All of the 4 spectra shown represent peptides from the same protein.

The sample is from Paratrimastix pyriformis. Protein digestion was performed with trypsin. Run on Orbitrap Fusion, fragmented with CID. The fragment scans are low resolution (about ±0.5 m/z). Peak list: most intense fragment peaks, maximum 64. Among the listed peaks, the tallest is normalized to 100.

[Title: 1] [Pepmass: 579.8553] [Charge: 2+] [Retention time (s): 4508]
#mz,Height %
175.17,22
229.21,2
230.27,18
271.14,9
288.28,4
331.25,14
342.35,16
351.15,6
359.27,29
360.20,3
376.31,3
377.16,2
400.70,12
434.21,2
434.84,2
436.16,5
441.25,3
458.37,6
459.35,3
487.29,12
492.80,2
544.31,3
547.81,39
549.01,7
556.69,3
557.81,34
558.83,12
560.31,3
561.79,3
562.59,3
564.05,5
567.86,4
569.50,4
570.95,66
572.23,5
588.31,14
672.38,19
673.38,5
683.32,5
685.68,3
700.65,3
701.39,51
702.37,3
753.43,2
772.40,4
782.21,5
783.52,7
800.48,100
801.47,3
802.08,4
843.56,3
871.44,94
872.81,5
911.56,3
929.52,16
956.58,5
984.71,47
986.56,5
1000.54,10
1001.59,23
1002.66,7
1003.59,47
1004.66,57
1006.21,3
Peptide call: [+229.1629]-EQTLVAIR - firm
Explained peaks:
y1	175.17
y2-NH3	271.14
y2	288.28
a1	331.25
y3 or b1	359.27
y7(2+)	400.70
y4-NH3	441.25
y4	458.37
b2	487.29
a3	560.31
precursor-H2O(2+)	570.95
b3	588.31
y6	672.38
b4-H2O	683.32
b4	701.39
b4 M+1	702.37
y7	800.48
y7 M+1	801.47
a6	843.56
b6	871.44
a7	956.58
b7	984.71

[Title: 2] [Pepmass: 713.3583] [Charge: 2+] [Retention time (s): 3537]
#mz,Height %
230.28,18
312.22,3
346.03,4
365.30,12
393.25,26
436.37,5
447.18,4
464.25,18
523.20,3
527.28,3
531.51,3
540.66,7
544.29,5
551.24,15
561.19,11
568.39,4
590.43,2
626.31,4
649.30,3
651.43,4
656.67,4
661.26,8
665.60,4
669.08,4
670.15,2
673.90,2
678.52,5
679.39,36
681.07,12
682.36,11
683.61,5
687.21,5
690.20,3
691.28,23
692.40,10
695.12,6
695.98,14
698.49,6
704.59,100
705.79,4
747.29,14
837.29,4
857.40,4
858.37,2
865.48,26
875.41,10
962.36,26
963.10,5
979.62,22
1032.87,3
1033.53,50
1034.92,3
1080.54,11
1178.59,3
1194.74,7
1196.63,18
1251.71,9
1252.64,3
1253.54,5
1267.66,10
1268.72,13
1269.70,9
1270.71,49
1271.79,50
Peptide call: [+229.1629]-YASQWNTNGR - firm
Explained peaks:
a1 or y6-H2O(2+)	365.30
b1	393.25
a2	436.37
y4	447.18
b2	464.25
y5-NH3	544.29
b3	551.24
y5	561.19
a4	651.43
b4-H2O	661.26
b4	679.39
precursor-H2O(2+)	704.59
y6	747.29
y7-H2O	857.40
b5	865.48
y7	875.41
y8	962.36
b6	979.62
y9	1033.53
b7	1080.54
b9	1251.71
b9 M+1	1252.64

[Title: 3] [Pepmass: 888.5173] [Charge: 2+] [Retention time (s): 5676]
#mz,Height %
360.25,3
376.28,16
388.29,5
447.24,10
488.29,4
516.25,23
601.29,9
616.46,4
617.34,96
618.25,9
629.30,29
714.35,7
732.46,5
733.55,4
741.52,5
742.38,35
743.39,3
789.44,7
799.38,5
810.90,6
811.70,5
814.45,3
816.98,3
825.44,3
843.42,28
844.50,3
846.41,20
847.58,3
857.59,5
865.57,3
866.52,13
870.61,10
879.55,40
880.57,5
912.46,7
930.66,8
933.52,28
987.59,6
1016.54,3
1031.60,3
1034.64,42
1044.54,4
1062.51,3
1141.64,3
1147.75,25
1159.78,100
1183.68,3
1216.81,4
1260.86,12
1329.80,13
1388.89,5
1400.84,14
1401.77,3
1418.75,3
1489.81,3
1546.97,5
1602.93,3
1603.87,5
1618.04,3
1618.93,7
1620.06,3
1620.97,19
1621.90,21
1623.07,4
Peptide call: [+229.1629]-GTQLLTSGGDGLAK[+229.1629] - firm
Explained peaks:
a2	360.25
y1	376.28
b2	388.29
y2	447.24
a3	488.29
b3	516.25
a4	601.29
y4	617.34
y4 M+1	618.25
b4	629.30
y5	732.46
b5	742.38
b5 M+1	743.39
y6	789.44
b6-H2O	825.44
b6	843.42
b6 M+1	844.50
y7	846.41
y7 M+1	847.58
precursor-H2O(2+)	879.55
b7-H2O	912.46
b7	930.66
y8	933.52
b8	987.59
y9	1034.64
b9	1044.54
b10-H2O	1141.64
y10	1147.75
b10	1159.78
b11	1216.81
y11	1260.86
b12	1329.80
y12	1388.89
b13	1400.84
b13 M+1	1401.77
y13	1489.81

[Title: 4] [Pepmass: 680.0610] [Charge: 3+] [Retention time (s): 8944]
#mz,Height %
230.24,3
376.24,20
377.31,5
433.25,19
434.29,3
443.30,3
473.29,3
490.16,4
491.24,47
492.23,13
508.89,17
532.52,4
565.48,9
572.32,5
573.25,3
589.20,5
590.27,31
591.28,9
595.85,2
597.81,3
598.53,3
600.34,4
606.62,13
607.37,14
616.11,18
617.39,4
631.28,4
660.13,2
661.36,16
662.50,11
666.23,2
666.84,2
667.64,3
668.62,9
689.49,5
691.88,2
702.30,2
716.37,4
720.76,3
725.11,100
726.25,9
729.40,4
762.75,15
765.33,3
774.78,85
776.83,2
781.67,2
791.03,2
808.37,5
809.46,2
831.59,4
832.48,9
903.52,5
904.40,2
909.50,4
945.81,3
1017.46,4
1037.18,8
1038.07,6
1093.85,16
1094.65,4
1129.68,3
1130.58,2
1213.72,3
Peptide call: [+229.1629]-MVIESNLLTFAVDK[+229.1629] - firm
Explained peaks:
y1	376.24
y1 M+1	377.31
y2-H2O	473.29
y2	491.24
y2 M+1	492.23
b7(2+)	508.89
b8(2+)	565.48
y3-H2O	572.32
y3	590.27
y3 M+1	591.28
b9(2+)	616.11
y4	661.36
y10(2+)	668.62
b10(2+)	689.49
b4	702.30
b11(2+)	725.11
b12-H2O(2+)	765.33
b12(2+)	774.78
y5	808.37
y5 M+1	809.46
b6	903.52
b6 M+1	904.40
y6	909.50
b8	1129.68
b8 M+1	1130.58

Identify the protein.
U3 small nucleolar RNA-associated protein 13 (PAPYR_5919, A0ABQ8UGI1).

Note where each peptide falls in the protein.
EQTLVAIR (363-370), GTQLLTSGGDGLAK (698-711), YASQWNTNGR (882-891), MVIESNLLTFAVDK (976-989).

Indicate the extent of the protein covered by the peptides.
46 of 1188 residues; coverage 4%.